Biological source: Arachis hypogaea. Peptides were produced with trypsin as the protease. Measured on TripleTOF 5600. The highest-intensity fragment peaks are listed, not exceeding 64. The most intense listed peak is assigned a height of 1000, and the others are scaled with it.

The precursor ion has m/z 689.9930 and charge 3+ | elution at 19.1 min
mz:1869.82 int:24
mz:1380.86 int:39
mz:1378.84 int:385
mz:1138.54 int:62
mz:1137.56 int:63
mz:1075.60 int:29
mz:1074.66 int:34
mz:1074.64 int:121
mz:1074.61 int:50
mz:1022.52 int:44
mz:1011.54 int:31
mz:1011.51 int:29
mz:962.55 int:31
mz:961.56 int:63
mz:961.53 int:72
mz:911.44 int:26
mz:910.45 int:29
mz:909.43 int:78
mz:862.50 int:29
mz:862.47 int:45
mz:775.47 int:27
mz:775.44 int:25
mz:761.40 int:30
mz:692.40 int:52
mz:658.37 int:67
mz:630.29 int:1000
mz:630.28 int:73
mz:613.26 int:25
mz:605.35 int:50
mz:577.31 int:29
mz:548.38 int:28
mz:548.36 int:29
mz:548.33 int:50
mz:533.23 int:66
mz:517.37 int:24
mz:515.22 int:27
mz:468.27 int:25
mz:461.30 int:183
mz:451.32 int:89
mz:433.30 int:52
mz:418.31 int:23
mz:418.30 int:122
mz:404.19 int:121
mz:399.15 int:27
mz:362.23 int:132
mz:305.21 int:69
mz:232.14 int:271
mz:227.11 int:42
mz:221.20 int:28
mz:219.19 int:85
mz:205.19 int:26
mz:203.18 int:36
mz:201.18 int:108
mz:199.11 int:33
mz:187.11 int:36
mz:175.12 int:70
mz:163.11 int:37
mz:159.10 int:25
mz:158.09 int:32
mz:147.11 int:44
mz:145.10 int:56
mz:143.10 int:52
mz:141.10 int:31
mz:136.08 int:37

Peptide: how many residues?
Peptide length = 18 residues.

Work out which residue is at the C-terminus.
Residue: arginine (R).

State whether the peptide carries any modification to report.
Yes, an iTRAQ 8-plex tag on the N-terminus.

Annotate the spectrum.
175.12 → y1
232.14 → y2
404.19 → y4
533.23 → y5
630.28 → y6
362.23 → b1
461.30 → b2
548.33 → b3
605.35 → b4
692.40 → b5
909.43 → b7
1022.52 → b8
1137.56 → b9
158.09 → y1-NH3
515.22 → y5-H2O
613.26 → y6-NH3
433.30 → a2
399.15 → internal-PEGD
305.21 → tag ion

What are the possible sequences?
[+304.2054]-GVSGSCNIDVVCPEGDGR
Assignment confidence: almost certain

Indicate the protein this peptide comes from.
Protease 1 (P15636, Achromobacter lyticus), residues 206 to 223.

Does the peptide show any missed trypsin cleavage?
No.

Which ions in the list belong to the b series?
b1, b2, b3, b4, b5, b7, b8 and b9.